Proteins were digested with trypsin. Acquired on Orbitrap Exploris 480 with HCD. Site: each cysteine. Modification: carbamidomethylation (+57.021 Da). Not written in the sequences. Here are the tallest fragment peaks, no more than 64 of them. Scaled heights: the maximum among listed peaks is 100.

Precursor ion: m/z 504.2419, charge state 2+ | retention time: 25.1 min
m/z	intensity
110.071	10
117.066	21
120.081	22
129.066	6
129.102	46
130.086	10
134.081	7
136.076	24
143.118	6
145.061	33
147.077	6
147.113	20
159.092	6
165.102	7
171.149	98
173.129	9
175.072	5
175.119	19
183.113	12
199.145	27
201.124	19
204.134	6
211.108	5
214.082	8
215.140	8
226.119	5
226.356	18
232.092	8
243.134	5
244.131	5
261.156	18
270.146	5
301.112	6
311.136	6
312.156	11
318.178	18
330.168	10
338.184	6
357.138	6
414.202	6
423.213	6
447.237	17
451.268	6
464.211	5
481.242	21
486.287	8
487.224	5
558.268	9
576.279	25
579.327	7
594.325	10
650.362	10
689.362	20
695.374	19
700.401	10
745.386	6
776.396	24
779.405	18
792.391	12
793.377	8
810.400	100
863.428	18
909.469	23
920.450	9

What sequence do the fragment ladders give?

Neutral mass 1006.469 Da (precursor m/z 504.2419, 2+).

The y-ion series, read from the C-terminus, with a start of 19.018 (water plus a proton):
y1 147.113: +128.095 = K
y2 261.156: +114.043 = N
y3 447.237: +186.081 = W
y4 576.279: +129.042 = E
y5 689.362: +113.083 = L/I
y6 776.396: +87.034 = S
y7 863.428: +87.032 = S
y8 920.450: +57.022 = G
Beyond the last y ion, up to the whole peptide (MH+): 87.03 = S

Here is the b series, read from the N-terminus and starting from a proton (1.007):
b2 145.061: +144.054 = perhaps G + S (order unknown)
b3 232.092: +87.031 = S

The peptide matched here is SGSSLEWNK; its mass is calculated as 1006.472 Da. Caveat: nothing in these steps tells L from I.

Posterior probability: 99%
Explained peaks:
a2	117.07
y1-H2O	129.10
y1-NH3	130.09
b2	145.06
y1	147.11
imm. W	159.09
b3-H2O	214.08
b3	232.09
y2-NH3	244.13
y2	261.16
b4-H2O	301.11
int SLE-H2O	312.16
int SLE	330.17
b5-H2O	414.20
y7-H2O(2+)	423.21
y3	447.24
y4-H2O	558.27
y4	576.28
y5	689.36
y6	776.40
y7	863.43
y8	920.45